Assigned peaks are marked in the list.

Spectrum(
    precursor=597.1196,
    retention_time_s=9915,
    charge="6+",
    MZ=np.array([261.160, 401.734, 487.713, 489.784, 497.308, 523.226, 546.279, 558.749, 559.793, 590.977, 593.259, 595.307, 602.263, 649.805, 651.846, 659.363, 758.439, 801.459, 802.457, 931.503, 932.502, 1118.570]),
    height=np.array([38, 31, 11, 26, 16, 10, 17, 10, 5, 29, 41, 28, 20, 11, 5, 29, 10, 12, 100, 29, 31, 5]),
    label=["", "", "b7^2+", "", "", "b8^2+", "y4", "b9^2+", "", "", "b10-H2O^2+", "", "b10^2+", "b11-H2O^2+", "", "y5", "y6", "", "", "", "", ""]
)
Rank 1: YRDC(cam)LEHAASLYDGETHTLNDGSTLVLFHSR (confidence 0.60)
Observed mass: 3576.674 Da

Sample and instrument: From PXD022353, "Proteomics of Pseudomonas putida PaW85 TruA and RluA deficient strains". Taxon: Pseudomonas putida KT2440. Sample details: strain: PaW85 (KT2440 isogenic); material: whole cells; genotype: rluA deletion; medium: M9 glucose + casamino acids; time: mid-log phase. Digestion enzyme: trypsin. Instrument of acquisition: LTQ Orbitrap XL.